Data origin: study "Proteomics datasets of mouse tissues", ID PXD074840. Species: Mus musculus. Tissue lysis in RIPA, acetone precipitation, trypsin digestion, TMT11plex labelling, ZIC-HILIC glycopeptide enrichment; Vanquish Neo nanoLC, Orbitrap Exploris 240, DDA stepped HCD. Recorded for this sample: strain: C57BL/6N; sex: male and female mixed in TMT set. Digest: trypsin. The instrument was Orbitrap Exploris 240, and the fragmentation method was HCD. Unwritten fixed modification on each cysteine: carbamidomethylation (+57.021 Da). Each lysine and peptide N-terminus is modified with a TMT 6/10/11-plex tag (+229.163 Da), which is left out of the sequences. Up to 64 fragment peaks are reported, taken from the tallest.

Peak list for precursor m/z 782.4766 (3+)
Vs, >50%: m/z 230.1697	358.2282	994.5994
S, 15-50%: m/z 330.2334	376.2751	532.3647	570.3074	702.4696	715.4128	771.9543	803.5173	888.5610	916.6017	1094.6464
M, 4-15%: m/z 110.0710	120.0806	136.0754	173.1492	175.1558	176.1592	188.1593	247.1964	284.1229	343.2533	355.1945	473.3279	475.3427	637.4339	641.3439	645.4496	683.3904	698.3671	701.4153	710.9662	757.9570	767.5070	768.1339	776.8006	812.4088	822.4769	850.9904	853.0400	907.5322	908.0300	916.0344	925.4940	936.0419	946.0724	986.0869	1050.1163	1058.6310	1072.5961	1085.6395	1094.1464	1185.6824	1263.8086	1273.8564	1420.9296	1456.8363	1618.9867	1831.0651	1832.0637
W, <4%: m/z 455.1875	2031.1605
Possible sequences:
#1 QPDAGNIFKITGLGVK 99%
Mods: only the fixed ones
Backbone bonds with an ion: 15 of 15
Species: Mus musculus
Peak annotations:
* 120.0806 = F immonium
* 230.1697 = tag ion
* 284.1229 = int(PDA)
* 330.2334 = a1
* 358.2282 = b1
* 376.2751 = y1
* 455.1875 = int(PDAGN)
* 475.3427 = y2
* 532.3647 = y3
* 570.3074 = b3
* 637.4339 = y8++
* 641.3439 = b4
* 645.4496 = y4
* 698.3671 = b5
* 702.4696 = y5
* 710.9662 = y9++
* 715.4128 = b9++
* 767.5070 = y10++
* 771.9543 = b10++
* 776.8006 = precursor-NH3+++
* 803.5173 = y6
* 812.4088 = b6
* 822.4769 = b11++
* 850.9904 = b12++
* 853.0400 = y12++
* 888.5610 = y13++
* 907.5322 = b13++
* 908.0300 = b13++ isotope
* 916.6017 = y7
* 925.4940 = b7
* 936.0419 = b14++
* 946.0724 = y14++
* 986.0869 = y15-NH3++
* 994.5994 = y15++
* 1273.8564 = y8
* 1420.9296 = y9